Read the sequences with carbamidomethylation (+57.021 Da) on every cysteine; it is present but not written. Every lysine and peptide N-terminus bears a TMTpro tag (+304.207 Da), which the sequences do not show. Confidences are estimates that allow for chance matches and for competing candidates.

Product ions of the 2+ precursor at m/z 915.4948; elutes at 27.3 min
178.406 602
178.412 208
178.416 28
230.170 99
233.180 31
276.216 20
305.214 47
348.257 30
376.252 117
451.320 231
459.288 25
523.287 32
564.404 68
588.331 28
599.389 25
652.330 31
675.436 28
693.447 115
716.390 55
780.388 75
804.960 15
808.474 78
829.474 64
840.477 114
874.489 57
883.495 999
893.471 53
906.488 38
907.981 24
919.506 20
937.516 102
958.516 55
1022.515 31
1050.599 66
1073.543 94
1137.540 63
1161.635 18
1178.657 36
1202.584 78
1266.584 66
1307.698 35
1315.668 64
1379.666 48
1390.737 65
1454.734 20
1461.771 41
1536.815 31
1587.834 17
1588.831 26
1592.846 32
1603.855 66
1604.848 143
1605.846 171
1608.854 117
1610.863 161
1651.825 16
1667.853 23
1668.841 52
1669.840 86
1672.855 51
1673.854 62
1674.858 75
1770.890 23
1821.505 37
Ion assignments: 305.21 = intact tag, 348.26 = a1, 376.25 = b1, 451.32 = y1, 459.29 = b2-CH4SO, 523.29 = b2, 564.40 = y2, 588.33 = b3-CH4SO, 652.33 = b3, 675.44 = y3-H2O, 693.45 = y3, 716.39 = b4-CH4SO, 780.39 = b4, 808.47 = y4, 829.47 = b5-CH4SO, 883.50 = precursor-CH4SO^2, 893.47 = b5, 906.49 = precursor-H2O^2, 919.51 = y5-H2O, 937.52 = y5, 958.52 = b6-CH4SO, 1022.52 = b6, 1050.60 = y6, 1073.54 = b7-CH4SO, 1137.54 = b7, 1161.64 = y7-NH3, 1178.66 = y7, 1202.58 = b8-CH4SO, 1266.58 = b8, 1307.70 = y8, 1315.67 = b9-CH4SO, 1379.67 = b9, 1390.74 = y9-CH4SO, 1454.73 = y9
First choice: AM(ox)EQIEDEIK
Assignment confidence: firm, 99%
Lower-ranked matches: -
Formula: C66[13C]14H134N14[15N]4O27S; Calculated monoisotopic mass: 1828.9738 Da; Matched intensity: 55%; Bond coverage: 9 of 9; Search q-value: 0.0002; Source protein: Threonine--tRNA ligase 1, cytoplasmic (TARS1, P26639); Protein positions: 468-477; Order not shown by the fragments: none

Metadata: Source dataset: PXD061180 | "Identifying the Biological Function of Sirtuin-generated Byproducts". The specimen is from Homo sapiens. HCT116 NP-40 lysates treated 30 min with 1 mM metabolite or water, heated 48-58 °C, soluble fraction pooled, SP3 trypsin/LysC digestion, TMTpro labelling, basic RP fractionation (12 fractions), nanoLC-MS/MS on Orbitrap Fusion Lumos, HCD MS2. Sample conditions: strain: HCT116; material: cell lysate; extract: soluble fraction after 48-58 °C heat gradient; multiplexed treatments: water control, O-acetyl-ADP-ribose, ADP-ribose, nicotinamide, NAD, AMP (1 mM each). Proteins were cut into peptides with trypsin. The instrument was Orbitrap Fusion Lumos, and the fragmentation method was HCD.